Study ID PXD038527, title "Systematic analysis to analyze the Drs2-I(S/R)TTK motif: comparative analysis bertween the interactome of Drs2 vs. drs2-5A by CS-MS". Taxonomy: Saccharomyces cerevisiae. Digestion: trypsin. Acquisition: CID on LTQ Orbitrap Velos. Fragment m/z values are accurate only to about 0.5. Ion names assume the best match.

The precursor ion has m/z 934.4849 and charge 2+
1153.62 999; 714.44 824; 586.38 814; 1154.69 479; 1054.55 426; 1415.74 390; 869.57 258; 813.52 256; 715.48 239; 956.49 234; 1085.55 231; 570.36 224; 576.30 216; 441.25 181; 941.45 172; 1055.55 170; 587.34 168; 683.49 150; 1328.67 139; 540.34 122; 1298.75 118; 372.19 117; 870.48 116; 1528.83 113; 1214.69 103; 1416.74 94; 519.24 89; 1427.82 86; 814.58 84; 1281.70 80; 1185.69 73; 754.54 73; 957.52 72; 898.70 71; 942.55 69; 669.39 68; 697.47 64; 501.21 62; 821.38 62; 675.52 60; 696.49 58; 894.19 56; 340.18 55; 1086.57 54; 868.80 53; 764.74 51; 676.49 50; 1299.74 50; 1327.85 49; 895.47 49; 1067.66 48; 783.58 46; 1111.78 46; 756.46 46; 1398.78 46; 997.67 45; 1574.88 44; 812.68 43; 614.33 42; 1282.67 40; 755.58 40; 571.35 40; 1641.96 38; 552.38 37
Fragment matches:
441.25: y3 +FFK
570.36: y4 +E
683.49: y5 +I
754.54: y6 +A
869.57: y7 +N[+0.9840]
956.49: y8 +S
1085.55: y9 +E
1214.69: y10 +E
1328.67: y11 +N
1415.74: y12 +S
1528.83: y13 +I
1641.96: y14 +L
821.38: y14(2+)
340.18: b3 +ILL
540.34: b5 +IS
783.58: b7 +NE
1185.69: b11
1298.75: b12 +I
1427.82: b13 +E
1574.88: b14 +F
552.38: y4-H2O
1067.66: y9-H2O
1398.78: y12-NH3
895.47: b8-NH3
1281.70: b12-NH3
571.35: y4 M+1
870.48: y7 M+1
957.52: y8 M+1
1086.57: y9 M+1
1282.67: b12-NH3 M+1
1299.74: b12 M+1
1416.74: y12 M+1
Likeliest peptide: ILLISNEESN[+0.9840]AIEFFK 98%
Modifications: deamidation on N10
Formula: C86H134N18O28
Theoretical neutral mass: 1866.9615 Da
Mass error: -3.3 ppm
Share of listed intensity explained: 36%
Bond coverage: 13 of 15
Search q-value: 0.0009
Protein match: Recyclin-1 (RCY1, P39531)
Position in protein: 191-206
Organism: Saccharomyces cerevisiae
Precursor neutral mass: 1866.955 Da
Order not shown by the fragments: F15-K16